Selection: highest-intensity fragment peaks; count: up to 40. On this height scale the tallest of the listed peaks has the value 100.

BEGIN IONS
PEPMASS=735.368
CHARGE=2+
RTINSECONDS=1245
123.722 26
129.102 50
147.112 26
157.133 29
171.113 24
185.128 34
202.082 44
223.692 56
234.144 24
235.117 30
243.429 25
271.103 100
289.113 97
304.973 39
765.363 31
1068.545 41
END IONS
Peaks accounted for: 129.102 (y1-H2O), 147.112 (y1), 171.113 (int. AV), 202.082 (b2), 234.144 (y2), 235.117 (int. PH), 271.103 (b3-H2O), 289.113 (b3), 1068.545 (y11)
Ranked matches:
1. SNSLPHSAVSNAASK (confidence 90%)
PTMs: none | Elemental formula: C60H100N20O23 | Theoretical neutral mass: 1468.7270 Da | Explained intensity: 64% | Backbone bonds with an ion: 5 of 14 | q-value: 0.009 | Precursor neutral mass: 1468.721 Da | Residues whose order the peaks leave open: S1-N2, P5-A13

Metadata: Sample from Mus musculus. The sample: material: male germ cells; fraction: fraction 3. The protease here was trypsin. Peptides were fragmented with HCD and the spectra were recorded on Q Exactive HF.